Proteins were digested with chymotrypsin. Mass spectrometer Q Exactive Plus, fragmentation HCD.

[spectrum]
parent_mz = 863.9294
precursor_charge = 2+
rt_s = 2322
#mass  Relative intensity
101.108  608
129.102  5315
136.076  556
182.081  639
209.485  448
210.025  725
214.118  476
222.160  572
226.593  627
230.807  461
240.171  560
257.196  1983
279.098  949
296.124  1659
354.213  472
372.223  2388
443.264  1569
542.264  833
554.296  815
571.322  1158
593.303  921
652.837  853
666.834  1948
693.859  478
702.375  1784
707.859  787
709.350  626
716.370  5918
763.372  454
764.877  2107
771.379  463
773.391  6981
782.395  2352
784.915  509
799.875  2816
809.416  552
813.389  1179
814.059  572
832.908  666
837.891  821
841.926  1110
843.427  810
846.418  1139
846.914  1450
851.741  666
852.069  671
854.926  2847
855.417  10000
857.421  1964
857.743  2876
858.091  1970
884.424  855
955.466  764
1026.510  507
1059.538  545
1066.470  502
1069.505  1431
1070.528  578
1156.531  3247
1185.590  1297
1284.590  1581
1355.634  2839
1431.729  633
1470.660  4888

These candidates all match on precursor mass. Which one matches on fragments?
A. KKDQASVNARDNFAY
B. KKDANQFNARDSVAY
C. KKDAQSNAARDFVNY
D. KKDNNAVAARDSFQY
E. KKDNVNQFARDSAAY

Select C (KKDAQSNAARDFVNY). Ion types: b and y; matched: 10 for A, 9 for B, 23 for C, 8 for D and 7 for E.

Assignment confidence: high
Assigned peaks: {"a1": 101.108, "Y immonium": 136.076, "y1": 182.081, "internal VN": 214.118, "b2-NH3": 240.171, "b2": 257.196, "y2-NH3": 279.098, "y2": 296.124, "b3-H2O": 354.213, "b3": 372.223, "b4": 443.264, "y4": 542.264, "b5-NH3": 554.296, "b5": 571.322, "b11^2": 593.303, "b12^2": 666.834, "b13-NH3^2": 707.859, "b13^2": 716.370, "b14-NH3^2": 764.877, "b14^2": 773.391, "y14^2": 799.875, "y6": 813.389, "b8": 843.427, "precursor-H2O^2": 854.926, "precursor-NH3^2": 855.417, "y7": 884.424, "y8": 955.466, "y9": 1069.505, "y10": 1156.531, "b11": 1185.590, "y11": 1284.590, "y12": 1355.634, "b13": 1431.729, "y13": 1470.660}